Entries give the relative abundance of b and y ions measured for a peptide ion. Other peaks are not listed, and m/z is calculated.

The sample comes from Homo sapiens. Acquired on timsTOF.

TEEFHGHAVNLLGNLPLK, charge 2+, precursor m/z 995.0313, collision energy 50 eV
<peaks>
1. 357.250, 100% "y3"
2. 641.398, 76% "y6"
3. 644.267, 100% "b5"
4. 754.482, 76% "y7"
5. 838.348, 59% "b7"
6. 981.609, 22% "y9"
7. 1080.678, 68% "y10"
8. 1288.774, 82% "y12"
9. 1345.795, 11% "y13"
</peaks>

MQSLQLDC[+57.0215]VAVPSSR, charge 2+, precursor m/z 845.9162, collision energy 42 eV
<peaks>
1. 260.106, 33% "b2"
2. 347.138, 43% "b3"
3. 446.236, 100% "y4"
4. 460.222, 38% "b4"
5. 545.304, 90% "y5"
6. 588.281, 40% "b5"
7. 616.341, 46% "y6"
8. 701.365, 36% "b6"
9. 715.410, 33% "y7"
10. 816.392, 70% "b7"
11. 875.440, 5% "y8"
12. 990.467, 38% "y9"
13. 1103.551, 27% "y10"
14. 1146.528, 23% "b10"
15. 1231.610, 21% "y11"
16. 1344.694, 52% "y12"
</peaks>

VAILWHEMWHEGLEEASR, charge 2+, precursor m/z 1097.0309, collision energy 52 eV
<peaks>
1. 397.281, 100% "b4"
2. 583.360, 69% "b5"
3. 761.379, 32% "y7"
4. 849.462, 15% "b7"
5. 1027.480, 13% "y9"
</peaks>

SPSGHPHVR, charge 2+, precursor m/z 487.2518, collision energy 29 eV
<peaks>
1. 274.187, 72% "y2"
2. 466.204, 76% "b5"
3. 508.299, 55% "y4"
4. 645.358, 28% "y5"
5. 702.379, 100% "y6"
6. 789.411, 66% "y7"
7. 799.385, 22% "b8"
8. 886.464, 40% "y8"
</peaks>

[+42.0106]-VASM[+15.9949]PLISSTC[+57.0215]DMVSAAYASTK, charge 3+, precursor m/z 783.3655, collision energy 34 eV
<peaks>
1. 569.293, 21% "y5"
2. 640.330, 71% "y6"
3. 652.286, 75% "y12++"
4. 657.328, 97% "b6"
5. 711.367, 100% "y7"
6. 789.842, 47% "y15++"
7. 798.399, 39% "y8"
8. 897.468, 50% "y9"
9. 1143.535, 51% "y11"
</peaks>

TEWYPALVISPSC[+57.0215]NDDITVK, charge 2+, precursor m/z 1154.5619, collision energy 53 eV
<peaks>
1. 417.177, 68% "b3"
2. 580.240, 68% "b4"
3. 677.293, 78% "b5"
4. 748.330, 49% "b6"
5. 804.410, 58% "y7"
6. 861.414, 19% "b7"
7. 960.483, 71% "b8"
8. 1073.567, 70% "b9"
9. 1148.525, 100% "y10"
10. 1235.557, 71% "y11"
11. 1447.710, 91% "y13"
</peaks>

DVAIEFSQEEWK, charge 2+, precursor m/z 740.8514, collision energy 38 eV
<peaks>
1. 215.103, 57% "b2"
2. 286.140, 49% "b3"
3. 333.192, 76% "y2"
4. 399.224, 34% "b4"
5. 462.235, 95% "y3"
6. 591.277, 55% "y4"
7. 719.336, 37% "y5"
8. 762.367, 53% "b7"
9. 806.368, 60% "y6"
10. 890.425, 100% "b8"
11. 953.436, 49% "y7"
12. 1082.479, 47% "y8"
13. 1195.563, 17% "y9"
14. 1266.600, 82% "y10"
</peaks>

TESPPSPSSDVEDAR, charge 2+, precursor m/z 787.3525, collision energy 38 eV
<peaks>
1. 415.182, 66% "b4"
2. 599.267, 100% "b6"
3. 791.353, 37% "y7"
4. 975.438, 68% "y9"
5. 1062.470, 30% "y10"
6. 1328.549, 53% "b13"
</peaks>

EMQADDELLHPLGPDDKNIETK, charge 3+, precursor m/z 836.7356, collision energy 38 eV
<peaks>
1. 389.149, 54% "b3"
2. 460.186, 30% "b4"
3. 530.269, 44% "y9++"
4. 558.780, 75% "y10++"
5. 575.213, 63% "b5"
6. 690.240, 23% "b6"
7. 732.378, 62% "y13++"
8. 732.425, 35% "y6"
9. 788.920, 32% "y14++"
10. 831.377, 72% "b15++"
11. 845.462, 28% "y15++"
12. 847.452, 41% "y7"
13. 909.983, 19% "y16++"
14. 967.497, 65% "y17++"
15. 1025.010, 41% "y18++"
16. 1060.529, 51% "y19++"
17. 1116.553, 100% "y10"
18. 1124.558, 74% "y20++"
</peaks>